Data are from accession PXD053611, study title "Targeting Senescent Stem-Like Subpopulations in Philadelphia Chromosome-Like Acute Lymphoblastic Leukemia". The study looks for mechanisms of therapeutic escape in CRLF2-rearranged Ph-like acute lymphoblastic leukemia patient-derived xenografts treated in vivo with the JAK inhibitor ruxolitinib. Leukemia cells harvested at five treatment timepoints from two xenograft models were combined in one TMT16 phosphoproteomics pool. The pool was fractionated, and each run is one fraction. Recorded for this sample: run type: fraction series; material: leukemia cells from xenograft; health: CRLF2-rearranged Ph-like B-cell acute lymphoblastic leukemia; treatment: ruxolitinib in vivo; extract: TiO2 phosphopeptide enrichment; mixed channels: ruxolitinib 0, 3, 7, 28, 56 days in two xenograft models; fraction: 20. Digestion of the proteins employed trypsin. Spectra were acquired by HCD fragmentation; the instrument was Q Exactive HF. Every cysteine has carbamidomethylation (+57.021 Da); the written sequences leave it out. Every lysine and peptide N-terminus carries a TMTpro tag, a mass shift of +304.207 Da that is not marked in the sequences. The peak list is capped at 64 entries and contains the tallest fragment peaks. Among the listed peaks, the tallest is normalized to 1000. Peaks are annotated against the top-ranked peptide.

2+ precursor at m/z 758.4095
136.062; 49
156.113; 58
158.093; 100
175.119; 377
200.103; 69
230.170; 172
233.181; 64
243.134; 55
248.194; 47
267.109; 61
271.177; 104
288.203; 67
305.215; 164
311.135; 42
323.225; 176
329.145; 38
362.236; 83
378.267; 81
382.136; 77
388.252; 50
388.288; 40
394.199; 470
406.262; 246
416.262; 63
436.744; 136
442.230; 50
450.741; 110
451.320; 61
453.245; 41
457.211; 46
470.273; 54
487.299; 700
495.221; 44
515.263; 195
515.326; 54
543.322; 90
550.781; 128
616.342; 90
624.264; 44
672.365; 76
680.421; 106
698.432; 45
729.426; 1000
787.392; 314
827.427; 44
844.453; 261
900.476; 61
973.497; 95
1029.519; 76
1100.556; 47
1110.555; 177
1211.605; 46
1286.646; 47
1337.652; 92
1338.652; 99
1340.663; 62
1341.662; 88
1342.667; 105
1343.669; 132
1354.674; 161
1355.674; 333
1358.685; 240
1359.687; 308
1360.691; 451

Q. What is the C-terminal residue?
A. Arginine, symbol R.

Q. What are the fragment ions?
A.
  175.119 y1
  288.203 y2
  416.262 y3
  487.299 y4
  616.342 y5
  729.426 y6
  844.453 y7
  973.497 y8
  1110.555 y9
  406.262 b1
  543.322 b2
  672.365 b3
  787.392 b4
  900.476 b5
  450.741 b5²⁺
  1029.519 b6
  515.263 b6²⁺
  1100.556 b7
  550.781 b7²⁺
  158.093 y1-NH3
  271.177 y2-NH3
  470.273 y4-NH3
  827.427 y7-NH3
  378.267 a1
  515.326 a2
  200.103 internal-AQ
  243.134 internal-IE
  267.109 internal-HE
  311.135 internal-EAQ-H2O
  329.145 internal-EAQ
  382.136 internal-HED
  442.230 internal-IEAQ
  495.221 internal-HEDI
  305.215 cleaved tag

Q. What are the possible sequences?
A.
* THEDIEAQIR - very high

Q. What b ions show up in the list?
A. b1, b2, b3, b4, b5, b6 and b7.

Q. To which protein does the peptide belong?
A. Splicing factor 3B subunit 1 (Sf3b1, Q99NB9), residues 7 to 16.

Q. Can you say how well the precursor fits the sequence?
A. Against the calculated m/z of 758.4080, the error is +2.0 ppm.

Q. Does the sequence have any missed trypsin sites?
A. No site was missed.